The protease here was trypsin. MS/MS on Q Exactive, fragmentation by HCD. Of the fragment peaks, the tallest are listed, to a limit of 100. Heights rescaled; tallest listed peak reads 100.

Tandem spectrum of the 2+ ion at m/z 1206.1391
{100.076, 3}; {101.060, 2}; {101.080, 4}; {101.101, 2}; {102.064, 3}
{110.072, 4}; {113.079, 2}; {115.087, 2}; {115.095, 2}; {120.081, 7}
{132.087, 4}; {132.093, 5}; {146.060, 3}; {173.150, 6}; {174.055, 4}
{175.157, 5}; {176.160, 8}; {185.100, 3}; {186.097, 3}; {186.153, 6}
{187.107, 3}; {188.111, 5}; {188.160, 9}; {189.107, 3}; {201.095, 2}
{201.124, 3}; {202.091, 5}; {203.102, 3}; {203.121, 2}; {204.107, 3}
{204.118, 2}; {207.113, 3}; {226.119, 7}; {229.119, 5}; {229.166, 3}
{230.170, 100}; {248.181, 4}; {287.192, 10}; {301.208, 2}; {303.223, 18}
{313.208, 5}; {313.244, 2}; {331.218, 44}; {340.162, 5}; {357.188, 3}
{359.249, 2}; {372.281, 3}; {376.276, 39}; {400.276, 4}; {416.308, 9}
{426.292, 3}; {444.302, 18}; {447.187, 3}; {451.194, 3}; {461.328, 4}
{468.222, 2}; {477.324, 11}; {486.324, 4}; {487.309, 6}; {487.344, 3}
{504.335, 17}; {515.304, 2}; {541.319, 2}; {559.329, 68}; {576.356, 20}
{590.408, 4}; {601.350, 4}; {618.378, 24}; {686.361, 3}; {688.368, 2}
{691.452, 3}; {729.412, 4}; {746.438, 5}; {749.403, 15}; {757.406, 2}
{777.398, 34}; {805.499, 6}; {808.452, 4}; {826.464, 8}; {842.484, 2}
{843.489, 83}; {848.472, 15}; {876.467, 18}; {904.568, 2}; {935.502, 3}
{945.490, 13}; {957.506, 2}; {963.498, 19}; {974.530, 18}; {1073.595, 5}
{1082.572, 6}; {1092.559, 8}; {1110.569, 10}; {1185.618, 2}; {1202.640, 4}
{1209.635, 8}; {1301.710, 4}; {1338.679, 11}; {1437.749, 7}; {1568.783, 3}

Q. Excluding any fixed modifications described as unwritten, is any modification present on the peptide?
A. Yes, specifically a TMT 6/10/11-plex tag on the N-terminus, dioxidation on W4 and a TMT 6/10/11-plex tag on K16.

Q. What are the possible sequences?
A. [+229.1629]-TIDW[+31.9898]VSFVEVMPQNQK[+229.1629]
Match confidence: 0.90

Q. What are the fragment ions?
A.
imm. F	120.081
internal VS	187.107
internal ID-CO	201.124
internal PQ	226.119
internal ID	229.119
whole tag	230.170
a(1)	303.223
b(1)	331.218
internal PQN	340.162
y(1)-NH3	359.249
y(1)	376.276
a(2)	416.308
b(2)-H2O	426.292
b(2)	444.302
internal IDW[+31.9898]	447.187
internal PQNQ	468.222
y(2)-H2O	486.324
y(2)-NH3	487.309
y(2)	504.335
b(3)-H2O	541.319
b(3)	559.329
y(3)-NH3	601.350
y(3)	618.378
y(4)-NH3	729.412
y(4)	746.438
a(4)	749.403
b(4)	777.398
y(5)-NH3	826.464
y(5)	843.489
a(5)	848.472
b(5)	876.467
a(6)	935.502
b(6)-H2O	945.490
y(6)-NH3	957.506
b(6)	963.498
y(6)	974.530
y(7)	1073.595
a(7)	1082.572
b(7)-H2O	1092.559
b(7)	1110.569
y(8)-NH3	1185.618
y(8)	1202.640
b(8)	1209.635
y(9)	1301.710
b(9)	1338.679
b(10)	1437.749
b(11)	1568.783

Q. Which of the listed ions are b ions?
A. b1, b2, b3, b4, b5, b6, b7, b8, b9, b10 and b11.

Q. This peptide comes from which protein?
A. ATP synthase peripheral stalk subunit d, mitochondrial (Atp5pd, Q9DCX2), residues 10 to 25.

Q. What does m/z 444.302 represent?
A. The peak at m/z 444.302 is assigned to b(2), which represents the first 2 residues (TI), charge 1+.

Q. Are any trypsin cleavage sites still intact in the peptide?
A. None.